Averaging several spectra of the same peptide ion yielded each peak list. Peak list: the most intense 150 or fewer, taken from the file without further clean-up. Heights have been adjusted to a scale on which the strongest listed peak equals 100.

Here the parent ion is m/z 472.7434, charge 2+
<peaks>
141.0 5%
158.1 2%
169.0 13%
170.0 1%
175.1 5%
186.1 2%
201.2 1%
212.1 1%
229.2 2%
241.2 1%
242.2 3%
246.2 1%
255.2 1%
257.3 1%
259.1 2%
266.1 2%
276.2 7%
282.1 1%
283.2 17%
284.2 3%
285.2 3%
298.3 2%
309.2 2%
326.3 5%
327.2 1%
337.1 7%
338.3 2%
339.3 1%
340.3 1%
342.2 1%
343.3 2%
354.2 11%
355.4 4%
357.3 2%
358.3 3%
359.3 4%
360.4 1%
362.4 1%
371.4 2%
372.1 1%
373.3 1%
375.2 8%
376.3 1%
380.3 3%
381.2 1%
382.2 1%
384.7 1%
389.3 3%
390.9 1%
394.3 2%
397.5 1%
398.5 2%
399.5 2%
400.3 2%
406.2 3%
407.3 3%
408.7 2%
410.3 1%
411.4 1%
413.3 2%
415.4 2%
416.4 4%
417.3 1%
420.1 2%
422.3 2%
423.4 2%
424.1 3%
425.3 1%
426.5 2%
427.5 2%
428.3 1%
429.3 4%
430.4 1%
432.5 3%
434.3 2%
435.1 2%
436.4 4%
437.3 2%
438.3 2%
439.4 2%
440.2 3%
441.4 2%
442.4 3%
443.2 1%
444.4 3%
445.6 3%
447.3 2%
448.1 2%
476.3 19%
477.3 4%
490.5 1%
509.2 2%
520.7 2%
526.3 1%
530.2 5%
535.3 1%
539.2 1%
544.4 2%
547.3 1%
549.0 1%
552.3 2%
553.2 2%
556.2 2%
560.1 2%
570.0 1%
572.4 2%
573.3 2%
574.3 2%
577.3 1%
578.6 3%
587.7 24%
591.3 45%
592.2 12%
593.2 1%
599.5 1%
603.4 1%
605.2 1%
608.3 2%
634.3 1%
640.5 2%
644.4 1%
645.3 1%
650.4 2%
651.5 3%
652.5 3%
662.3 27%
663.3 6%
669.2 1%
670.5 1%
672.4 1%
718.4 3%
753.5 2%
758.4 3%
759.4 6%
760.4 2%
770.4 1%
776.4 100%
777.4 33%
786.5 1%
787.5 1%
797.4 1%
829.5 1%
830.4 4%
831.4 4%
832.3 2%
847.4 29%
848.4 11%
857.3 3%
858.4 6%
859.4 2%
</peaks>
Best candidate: PANADTVTR
Confidence in the match: 0.99
Competing matches: none in contention
PTMs: none; Share of listed intensity explained: 59%; Backbone bonds with an ion: 8 of 8; Protein: 2,3,4,5-tetrahydropyridine-2,6-dicarboxylate N-succinyltransferase (dapD, P0A9D8); Taxon: Escherichia coli; Order not fixed by the main ion series: none
Fragment annotation: y(7) 776.4, y(5) 591.3, y(7) isotope 777.4, y(8) 847.4, y(6) 662.3, y(4) 476.3, b(3) 283.2, b(2) 169.0, y(5) isotope 592.2, b(4) 354.2, y(8) isotope 848.4, y(3) 375.2, y(2) 276.2, b(4)-NH3 337.1, y(6) isotope 663.3, y(7)-NH3 759.4, a(2) 141.0, y(1) 175.1, y(8)-NH3 830.4, y(4) isotope 477.3, b(4) isotope 355.4, y(7)-H2O 758.4, b(6)-H2O 552.3, y(7)-NH3 isotope 760.4, y(3) isotope 376.3

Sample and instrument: Species of origin: Escherichia coli. Fragmentation type: CID. Fragments were measured at unit resolution, so match them within 0.5 m/z.